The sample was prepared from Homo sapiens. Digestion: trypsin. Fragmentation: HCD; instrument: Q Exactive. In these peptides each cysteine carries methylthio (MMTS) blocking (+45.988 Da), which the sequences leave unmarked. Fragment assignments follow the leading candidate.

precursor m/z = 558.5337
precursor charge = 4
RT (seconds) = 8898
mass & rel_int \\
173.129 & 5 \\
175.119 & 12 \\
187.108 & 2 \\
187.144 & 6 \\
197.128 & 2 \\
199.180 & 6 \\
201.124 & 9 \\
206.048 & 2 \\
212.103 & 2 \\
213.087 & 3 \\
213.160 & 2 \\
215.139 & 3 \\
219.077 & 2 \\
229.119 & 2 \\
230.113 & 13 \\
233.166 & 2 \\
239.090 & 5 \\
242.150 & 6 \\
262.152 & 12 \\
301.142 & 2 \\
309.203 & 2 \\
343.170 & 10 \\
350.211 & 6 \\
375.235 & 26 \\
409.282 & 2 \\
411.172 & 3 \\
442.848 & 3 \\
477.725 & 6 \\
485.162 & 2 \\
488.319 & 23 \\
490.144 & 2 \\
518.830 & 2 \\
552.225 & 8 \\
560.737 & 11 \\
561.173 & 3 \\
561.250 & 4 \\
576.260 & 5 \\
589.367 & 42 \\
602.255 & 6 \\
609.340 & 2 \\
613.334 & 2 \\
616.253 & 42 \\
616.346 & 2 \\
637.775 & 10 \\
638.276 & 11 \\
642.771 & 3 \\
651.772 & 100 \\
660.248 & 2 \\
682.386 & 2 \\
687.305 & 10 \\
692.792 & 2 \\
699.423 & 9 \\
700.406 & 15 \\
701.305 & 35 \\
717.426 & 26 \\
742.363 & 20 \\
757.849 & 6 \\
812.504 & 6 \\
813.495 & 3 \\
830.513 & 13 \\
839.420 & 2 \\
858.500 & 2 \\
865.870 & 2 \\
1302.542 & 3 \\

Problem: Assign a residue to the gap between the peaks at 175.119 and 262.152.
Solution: The peaks are 87.033 apart, matching serine (S) with residue mass 87.032.

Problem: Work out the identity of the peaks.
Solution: 175.119 y1 +R, 262.152 y2 +S, 375.235 y3 +L, 488.319 y4 +L, 589.367 y5 +T, 717.426 y6 +Q, 830.513 y7 +L, 742.363 b6, 839.420 b7 +P, 477.725 b8 2+ +D, 552.225 b9 2+ +C, 616.253 b10 2+ +Q, 411.172 b10 3+, 1302.542 b11 +A, 651.772 b11 2+, 701.305 b12 2+ +V, 757.849 b13 2+ +L, 700.406 y6-NH3, 350.211 y6-H2O 2+, 812.504 y7-H2O, 642.771 b11-H2O 2+, 692.792 b12-NH3 2+, 173.129 internal LS-CO, 187.144 internal TL-CO, 197.128 internal TL-H2O, 201.124 internal LS, 212.103 internal QT-H2O, 213.087 internal PD, 213.160 internal VL, 215.139 internal TL, 230.113 internal QT, 242.150 internal LQ, 490.144 internal PDCQ, 660.248 internal PDCQAV

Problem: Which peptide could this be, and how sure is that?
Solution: SYRPTHPDCQAVLQTLLSR
Estimated probability: 0.99
Other contenders: nothing close

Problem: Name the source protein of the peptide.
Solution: Trinucleotide repeat-containing gene 6B protein (TNRC6B, Q9UPQ9), residues 592 to 610.

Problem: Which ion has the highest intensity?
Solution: m/z 651.772 is labelled b11 2+, which refers to the first 11 residues (SYRPTHPDCQA), charge 2+.

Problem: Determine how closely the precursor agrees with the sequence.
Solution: Taking 558.5319 as the calculated m/z, the error equals +3.1 ppm.

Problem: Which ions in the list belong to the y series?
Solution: y1, y2, y3, y4, y5, y6 and y7.